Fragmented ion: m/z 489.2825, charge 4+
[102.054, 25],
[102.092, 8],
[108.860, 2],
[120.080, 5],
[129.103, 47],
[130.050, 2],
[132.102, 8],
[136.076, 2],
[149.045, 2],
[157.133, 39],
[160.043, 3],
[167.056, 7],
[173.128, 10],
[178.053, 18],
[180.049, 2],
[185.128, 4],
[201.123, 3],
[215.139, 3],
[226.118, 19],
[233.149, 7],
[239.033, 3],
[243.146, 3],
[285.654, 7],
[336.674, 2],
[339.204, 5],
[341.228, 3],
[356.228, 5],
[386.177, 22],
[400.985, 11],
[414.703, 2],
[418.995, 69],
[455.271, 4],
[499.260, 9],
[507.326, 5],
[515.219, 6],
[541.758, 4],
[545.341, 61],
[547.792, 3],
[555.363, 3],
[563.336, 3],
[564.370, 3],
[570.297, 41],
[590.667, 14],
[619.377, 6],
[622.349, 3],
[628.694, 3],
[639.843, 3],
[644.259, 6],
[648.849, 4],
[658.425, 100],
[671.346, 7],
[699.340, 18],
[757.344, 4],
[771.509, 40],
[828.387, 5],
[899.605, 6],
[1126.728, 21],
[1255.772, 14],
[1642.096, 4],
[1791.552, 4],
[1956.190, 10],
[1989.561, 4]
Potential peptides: {"AIRNDEELNKLLGRVTI": 0.99}
Mods: none
Elemental formula: C84H148N26O27
Calculated monoisotopic mass: 1953.1007 Da
Error: +0.1 ppm
Intensity explained: 65%
Bonds covered: 13 of 16
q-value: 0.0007
Precursor neutral mass: 1953.101 Da
Order not fixed by the main ion series: A1-I2, G13-V15
Peak identities: y1 at 132.102; y2 at 233.149; y5 at 545.341; y6 at 658.425; y7 at 771.509; y8 at 899.605; y9²⁺ at 507.326; y10 at 1126.728; y11 at 1255.772; y15³⁺ at 590.667; b2 at 185.128; b3 at 341.228; b4 at 455.271; b5 at 570.297; b5²⁺ at 285.654; b6 at 699.340; b7 at 828.387; b11²⁺ at 648.849; y2-H2O at 215.139; b11-H2O²⁺ at 639.843; a2 at 157.133; a6 at 671.346; int. VT-CO at 173.128; int. VT at 201.123; int. NK at 243.146; int. LNK at 356.228; int. RND at 386.177; int. IRND at 499.260; int. RNDE at 515.219; Imm-E at 102.054

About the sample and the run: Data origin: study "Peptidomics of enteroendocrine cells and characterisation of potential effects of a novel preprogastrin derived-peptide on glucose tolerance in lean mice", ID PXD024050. Sample organism: Mus musculus. Peptides analyzed as is, no protease digest. Measured on Q Exactive.